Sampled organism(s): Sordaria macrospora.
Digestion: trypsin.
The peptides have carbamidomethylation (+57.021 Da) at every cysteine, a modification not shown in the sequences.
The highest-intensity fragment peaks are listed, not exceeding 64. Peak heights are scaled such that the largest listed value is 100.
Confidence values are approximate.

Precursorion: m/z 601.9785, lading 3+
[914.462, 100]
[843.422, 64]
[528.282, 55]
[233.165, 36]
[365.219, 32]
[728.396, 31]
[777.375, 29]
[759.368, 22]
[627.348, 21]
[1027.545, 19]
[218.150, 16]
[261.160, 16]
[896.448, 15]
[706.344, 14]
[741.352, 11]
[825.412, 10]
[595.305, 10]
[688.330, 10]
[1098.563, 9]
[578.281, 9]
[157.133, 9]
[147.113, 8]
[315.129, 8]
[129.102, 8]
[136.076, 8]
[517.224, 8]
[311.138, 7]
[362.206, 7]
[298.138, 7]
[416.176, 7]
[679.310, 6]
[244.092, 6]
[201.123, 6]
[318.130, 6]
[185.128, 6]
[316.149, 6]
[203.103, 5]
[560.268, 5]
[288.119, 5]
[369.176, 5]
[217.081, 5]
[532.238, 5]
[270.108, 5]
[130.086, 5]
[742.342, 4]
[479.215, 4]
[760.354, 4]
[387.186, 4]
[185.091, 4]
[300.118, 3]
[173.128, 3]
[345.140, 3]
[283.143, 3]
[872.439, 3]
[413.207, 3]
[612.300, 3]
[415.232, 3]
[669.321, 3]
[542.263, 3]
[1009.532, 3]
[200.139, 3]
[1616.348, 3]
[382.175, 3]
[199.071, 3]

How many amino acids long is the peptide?
16 residues in total.

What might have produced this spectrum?
FLTTDQALADTVYFAK (secure)

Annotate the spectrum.
129.102 → y1-H2O
130.086 → y1-NH3
136.076 → imm Y
147.113 → y1
157.133 → int. AL-CO
185.091 → int. TT-H2O
185.128 → int. AL
199.071 → int. TD-H2O
200.139 → y2-H2O
201.123 → y2-NH3
203.103 → int. TT
217.081 → int. TD
218.150 → y2
233.165 → a2
244.092 → int. DQ
261.160 → b2
270.108 → int. ADT-H2O
283.143 → int. YF-CO
288.119 → int. ADT
298.138 → int. DTV-H2O
300.118 → int. TTD-H2O
311.138 → int. YF
315.129 → int. DQA
316.149 → int. DTV
318.130 → int. TTD
345.140 → int. TDQ
362.206 → b3
365.219 → y3
382.175 → int. YFA
387.186 → int. ADTV
413.207 → y7-H2O++
416.176 → int. TDQA
479.215 → int. DTVY
528.282 → y4
560.268 → b5-H2O
578.281 → b5
627.348 → y5
688.330 → b6-H2O
706.344 → b6
728.396 → y6
759.368 → b7-H2O
760.354 → b7-NH3
777.375 → b7
825.412 → y7-H2O
843.422 → y7
872.439 → b8-H2O
896.448 → y8-H2O
914.462 → y8
1009.532 → y9-H2O
1027.545 → y9

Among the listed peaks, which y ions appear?
y1, y2, y3, y4, y5, y6, y7, y8 and y9.

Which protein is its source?
Uncharacterized protein (SMACR_01511, A0A8S8ZJU7), residues 157 to 172.

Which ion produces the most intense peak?
The ion observed at m/z 914.462 is y8. It represents the last 8 residues (ADTVYFAK), charge 1+.